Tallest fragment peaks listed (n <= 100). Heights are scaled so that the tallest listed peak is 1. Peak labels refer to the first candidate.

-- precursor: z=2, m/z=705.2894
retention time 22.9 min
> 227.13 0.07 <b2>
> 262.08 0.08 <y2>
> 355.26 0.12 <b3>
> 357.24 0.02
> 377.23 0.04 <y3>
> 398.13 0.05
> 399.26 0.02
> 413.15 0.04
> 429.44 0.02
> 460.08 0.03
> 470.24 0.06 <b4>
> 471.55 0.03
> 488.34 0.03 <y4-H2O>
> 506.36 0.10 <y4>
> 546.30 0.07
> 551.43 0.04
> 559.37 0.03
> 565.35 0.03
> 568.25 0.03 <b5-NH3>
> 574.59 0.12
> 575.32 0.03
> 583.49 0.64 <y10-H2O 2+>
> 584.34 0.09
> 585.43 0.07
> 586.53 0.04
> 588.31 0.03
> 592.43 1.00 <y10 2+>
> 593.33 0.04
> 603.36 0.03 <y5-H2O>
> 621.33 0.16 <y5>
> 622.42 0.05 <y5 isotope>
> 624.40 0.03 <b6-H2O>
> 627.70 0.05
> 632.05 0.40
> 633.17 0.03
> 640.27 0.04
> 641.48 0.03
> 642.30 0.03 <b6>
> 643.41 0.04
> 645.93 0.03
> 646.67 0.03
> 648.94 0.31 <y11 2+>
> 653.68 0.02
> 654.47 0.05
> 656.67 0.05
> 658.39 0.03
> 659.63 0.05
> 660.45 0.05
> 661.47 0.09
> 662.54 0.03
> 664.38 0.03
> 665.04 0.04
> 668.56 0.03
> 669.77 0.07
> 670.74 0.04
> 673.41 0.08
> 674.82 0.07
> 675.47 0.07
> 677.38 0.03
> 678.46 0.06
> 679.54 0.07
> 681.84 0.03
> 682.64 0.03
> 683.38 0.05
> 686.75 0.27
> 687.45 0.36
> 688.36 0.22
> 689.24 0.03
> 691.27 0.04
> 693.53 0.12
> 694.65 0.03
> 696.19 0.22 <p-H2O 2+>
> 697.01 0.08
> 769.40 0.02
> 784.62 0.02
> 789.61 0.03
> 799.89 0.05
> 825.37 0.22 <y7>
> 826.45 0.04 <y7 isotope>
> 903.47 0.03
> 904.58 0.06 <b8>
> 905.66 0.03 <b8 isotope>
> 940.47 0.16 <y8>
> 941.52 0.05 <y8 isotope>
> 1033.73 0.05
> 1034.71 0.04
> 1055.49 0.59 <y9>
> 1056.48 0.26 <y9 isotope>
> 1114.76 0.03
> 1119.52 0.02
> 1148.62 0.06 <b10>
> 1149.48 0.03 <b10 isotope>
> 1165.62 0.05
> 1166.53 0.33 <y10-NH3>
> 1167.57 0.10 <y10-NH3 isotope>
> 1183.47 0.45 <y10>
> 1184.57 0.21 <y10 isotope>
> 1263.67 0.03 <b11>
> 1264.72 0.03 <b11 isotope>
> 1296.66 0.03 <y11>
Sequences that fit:
1. IIQDDGM(+15.99)DEDDK (confidence 99%)
Formula: C55H88N14O27S
Monoisotopic mass: 1408.5664 Da
Precursor mass error: -1.5 ppm
Matched intensity: 58%
Backbone bonds with an ion: 11 of 11
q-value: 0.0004
Observed mass: 1408.564 Da
Stretches of unproven order: none

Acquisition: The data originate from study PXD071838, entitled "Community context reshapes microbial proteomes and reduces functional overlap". Cleaved with trypsin. How were the ions fragmented? By CID. Low-resolution MS/MS; allow 0.5 m/z on fragment masses.